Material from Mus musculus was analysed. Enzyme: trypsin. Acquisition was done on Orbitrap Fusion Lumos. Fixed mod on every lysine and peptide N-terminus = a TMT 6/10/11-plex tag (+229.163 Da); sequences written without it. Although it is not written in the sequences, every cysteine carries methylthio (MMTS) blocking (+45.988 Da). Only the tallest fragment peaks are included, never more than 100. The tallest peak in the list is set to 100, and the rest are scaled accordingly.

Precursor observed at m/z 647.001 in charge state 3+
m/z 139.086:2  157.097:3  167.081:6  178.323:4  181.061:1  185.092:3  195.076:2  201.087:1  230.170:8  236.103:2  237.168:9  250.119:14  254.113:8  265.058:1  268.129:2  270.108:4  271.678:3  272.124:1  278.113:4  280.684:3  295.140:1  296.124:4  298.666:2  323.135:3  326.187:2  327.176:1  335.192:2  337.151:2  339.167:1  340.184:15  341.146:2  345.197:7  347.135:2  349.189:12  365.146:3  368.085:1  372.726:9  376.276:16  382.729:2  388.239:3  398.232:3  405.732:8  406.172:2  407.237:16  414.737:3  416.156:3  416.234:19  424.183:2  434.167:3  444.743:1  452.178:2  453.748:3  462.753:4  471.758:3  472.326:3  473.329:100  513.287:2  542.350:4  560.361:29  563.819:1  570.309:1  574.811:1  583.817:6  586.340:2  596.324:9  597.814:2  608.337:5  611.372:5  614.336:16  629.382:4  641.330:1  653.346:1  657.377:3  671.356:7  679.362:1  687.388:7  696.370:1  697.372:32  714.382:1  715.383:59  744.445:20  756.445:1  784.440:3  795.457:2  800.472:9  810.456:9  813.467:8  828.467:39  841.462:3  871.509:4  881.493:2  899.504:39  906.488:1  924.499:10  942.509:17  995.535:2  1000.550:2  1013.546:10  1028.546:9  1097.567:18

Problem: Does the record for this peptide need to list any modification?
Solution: Yes. Modification(s): phosphorylation on S9.

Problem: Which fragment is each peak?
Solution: {"int PS-28": 157.097, "int PS-18": 167.081, "int PS": 185.092, "int AE": 201.087, "tag ion": 230.170, "y2(2+)": 237.168, "int PSS-18": 254.113, "int S(ph)P": 265.058, "y3-18(2+)": 271.678, "int PSS": 272.124, "y3(2+)": 280.684, "b1": 345.197, "int AES(ph)": 368.085, "y5(2+)": 372.726, "y1": 376.276, "a2": 388.239, "y6-98(2+)": 407.237, "b2": 416.234, "y7-98(2+)": 471.758, "y2": 473.329, "b3": 513.287, "y3-18": 542.350, "y3": 560.361, "y9-98(2+)": 563.819, "a4": 586.340, "b4-18": 596.324, "b4": 614.336, "y4-18": 629.382, "parent-17(3+)": 641.330, "a5": 687.388, "b5-18": 697.372, "b5": 715.383, "y5": 744.445, "a6": 800.472, "b6-18": 810.456, "y6-98": 813.467, "b6": 828.467, "a7": 871.509, "b7-18": 881.493, "b7": 899.504, "y7-98": 942.509, "a8": 1000.550, "y8-98": 1013.546, "b8": 1028.546, "b9-98": 1097.567}

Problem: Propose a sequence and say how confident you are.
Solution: DAPTTLAES(ph)PSSPK
P(correct): 99%
Alternative assignments: -